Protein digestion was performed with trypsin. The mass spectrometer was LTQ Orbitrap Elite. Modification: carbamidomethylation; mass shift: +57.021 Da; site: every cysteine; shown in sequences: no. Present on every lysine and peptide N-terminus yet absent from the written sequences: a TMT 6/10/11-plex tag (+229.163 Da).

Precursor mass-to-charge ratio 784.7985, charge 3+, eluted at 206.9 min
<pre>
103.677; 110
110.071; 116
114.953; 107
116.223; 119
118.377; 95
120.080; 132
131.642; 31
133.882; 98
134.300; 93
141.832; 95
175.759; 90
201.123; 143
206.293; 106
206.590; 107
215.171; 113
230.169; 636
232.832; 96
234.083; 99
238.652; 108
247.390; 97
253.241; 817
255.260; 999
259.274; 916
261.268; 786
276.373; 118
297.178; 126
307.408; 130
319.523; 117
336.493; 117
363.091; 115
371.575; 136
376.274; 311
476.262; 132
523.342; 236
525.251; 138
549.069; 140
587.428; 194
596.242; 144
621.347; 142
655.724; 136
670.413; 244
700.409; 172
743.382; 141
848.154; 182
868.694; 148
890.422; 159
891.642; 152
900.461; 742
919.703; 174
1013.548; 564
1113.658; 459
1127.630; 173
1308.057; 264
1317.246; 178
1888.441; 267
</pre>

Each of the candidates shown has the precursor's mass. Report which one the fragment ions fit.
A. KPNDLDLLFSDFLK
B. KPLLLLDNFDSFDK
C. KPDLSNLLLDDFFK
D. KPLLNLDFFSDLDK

Chosen: C (KPDLSNLLLDDFFK). Matched b and y fragment ions: 2 for A, 2 for B, 7 for C and 2 for D.

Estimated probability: 99%
Explained peaks: imm(F) 120.08, tag ion 230.17, y1 376.27, y2 523.34, b1 587.43, y3 670.41, y5 900.46, y6 1013.55, b6 1113.66